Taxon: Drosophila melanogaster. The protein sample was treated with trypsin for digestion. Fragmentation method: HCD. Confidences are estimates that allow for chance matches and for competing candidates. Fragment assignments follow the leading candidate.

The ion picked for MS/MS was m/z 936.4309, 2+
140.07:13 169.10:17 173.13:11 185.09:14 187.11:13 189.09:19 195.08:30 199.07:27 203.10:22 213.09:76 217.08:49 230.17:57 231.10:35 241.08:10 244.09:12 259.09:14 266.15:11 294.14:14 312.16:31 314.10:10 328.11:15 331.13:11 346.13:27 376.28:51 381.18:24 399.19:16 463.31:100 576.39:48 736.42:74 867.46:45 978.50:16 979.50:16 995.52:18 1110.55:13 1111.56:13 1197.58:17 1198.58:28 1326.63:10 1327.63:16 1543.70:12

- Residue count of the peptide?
  Its length is 14 residues.

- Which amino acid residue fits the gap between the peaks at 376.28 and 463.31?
  The gap comes to 87.03. The residue that fits is serine (S), residue mass 87.03.

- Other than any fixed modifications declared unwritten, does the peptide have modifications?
  Yes. To report: carbamidomethylation on C11 and a TMT 6/10/11-plex tag on K14.

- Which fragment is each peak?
  internal-VS-H2O at 169.10, internal-VS at 187.11, internal-SE-CO at 189.09, internal-SE-H2O at 199.07, a2+ at 203.10, b2-H2O+ at 213.09, internal-SE at 217.08, intact tag at 230.17, b2+ at 231.10, internal-EE-H2O at 241.08, internal-DQ at 244.09, internal-EE at 259.09, b3-H2O+ at 312.16, internal-SEE-H2O at 328.11, internal-SDQ at 331.13, internal-SEE at 346.13, y1+ at 376.28, b4-H2O+ at 399.19, y2+ at 463.31, y3+ at 576.39, y4+ at 736.42, y5+ at 867.46, y6-NH3+ at 978.50, y6-NH3+ isotope at 979.50, y6+ at 995.52, y7+ at 1110.55, y7+ isotope at 1111.56, y8+ at 1197.58, y9+ at 1326.63, y9+ isotope at 1327.63

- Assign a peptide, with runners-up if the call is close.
  ETVSEESDQMC(cam)LSK(tmt)
P(correct): 99%
Other possibilities: none close

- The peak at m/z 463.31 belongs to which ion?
  That's y2+ at m/z 463.31, in other words the last 2 residues (SK), charge 1+.

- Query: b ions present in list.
  b2.

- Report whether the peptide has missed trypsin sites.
  Zero.

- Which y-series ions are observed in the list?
  y1, y2, y3, y4, y5, y6, y7, y8 and y9.